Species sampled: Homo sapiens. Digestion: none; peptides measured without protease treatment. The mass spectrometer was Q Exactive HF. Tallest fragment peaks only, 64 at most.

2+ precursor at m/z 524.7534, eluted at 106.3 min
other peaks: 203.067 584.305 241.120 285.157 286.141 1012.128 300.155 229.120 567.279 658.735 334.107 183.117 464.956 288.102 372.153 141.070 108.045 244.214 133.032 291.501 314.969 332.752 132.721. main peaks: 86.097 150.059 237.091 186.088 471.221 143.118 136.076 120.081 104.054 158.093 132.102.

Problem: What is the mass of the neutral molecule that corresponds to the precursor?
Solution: 1047.492 Da, where the mass equals 2 times (m/z − 1.00728).

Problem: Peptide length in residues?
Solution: Peptide length = 10 residues.

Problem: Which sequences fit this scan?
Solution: NAVDALIDSM (confident)

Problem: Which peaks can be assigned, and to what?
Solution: immonium L/I at 86.097, y1 at 150.059, y2 at 237.091, b2 at 186.088, b5 at 471.221, immonium M at 104.054, a2 at 158.093, int DS at 203.067, b6 at 584.305, b3 at 285.157, int AVD at 286.141, int DAL at 300.155, int ID at 229.120, b6-17 at 567.279, y3-18 at 334.107

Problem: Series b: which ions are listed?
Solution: b2, b3, b5 and b6.